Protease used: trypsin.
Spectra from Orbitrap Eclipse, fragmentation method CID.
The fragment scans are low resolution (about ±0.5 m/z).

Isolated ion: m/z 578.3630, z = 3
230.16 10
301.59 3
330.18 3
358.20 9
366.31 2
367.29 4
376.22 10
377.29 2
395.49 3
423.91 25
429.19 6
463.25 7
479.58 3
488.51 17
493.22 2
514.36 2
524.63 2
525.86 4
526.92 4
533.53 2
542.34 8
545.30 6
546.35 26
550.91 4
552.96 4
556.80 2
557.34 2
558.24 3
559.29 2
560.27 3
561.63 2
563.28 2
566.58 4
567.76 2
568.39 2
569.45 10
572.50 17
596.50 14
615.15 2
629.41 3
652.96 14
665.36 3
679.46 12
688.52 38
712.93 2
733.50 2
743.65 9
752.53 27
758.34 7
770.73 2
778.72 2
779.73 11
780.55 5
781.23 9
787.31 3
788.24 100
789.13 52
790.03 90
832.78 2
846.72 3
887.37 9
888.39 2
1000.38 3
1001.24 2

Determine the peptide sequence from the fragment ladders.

The precursor sits at m/z 578.3630 with charge 3+, so the neutral mass is 1732.067 Da.

b ladder as read from the N-terminus, with a proton (1.007) as the base:
b1 358.20: +357.19 = Q with the terminal +229.16
b2 429.19: +70.99 = A
b3 542.34: +113.15 = L/I
b4 629.41: +87.07 = S
b5 758.34: +128.93 = E
b6 887.37: +129.03 = E
b7 1000.38: +113.01 = L/I
From the final b ion to the full peptide (MH+, water subtracted): 714.68 = possibly K(+229.16) + K(+229.16)

From these steps alone: (tmt)-QALSEEL<gap 714.68>. Each L may be isoleucine.

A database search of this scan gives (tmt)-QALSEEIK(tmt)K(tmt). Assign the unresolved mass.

Gap 714.68 -> K(tmt)K(tmt) (714.516)
Whole peptide: calculated 1732.070 Da, measured 1732.067.

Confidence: 99%
Fragment ions: 330.18 is a1, 358.20 is b1, 367.29 is y2^2, 376.22 is y1, 377.29 is y1 isotope, 423.91 is y3^2, 429.19 is b2, 488.51 is y4^2, 542.34 is b3, 552.96 is y5^2, 572.50 is precursor-H2O^3, 596.50 is y6^2, 629.41 is b4, 652.96 is y7^2, 679.46 is b8^2 or y8-H2O^2, 688.52 is y8^2, 733.50 is y2, 758.34 is b5, 887.37 is b6, 888.39 is b6 isotope, 1000.38 is b7, 1001.24 is b7 isotope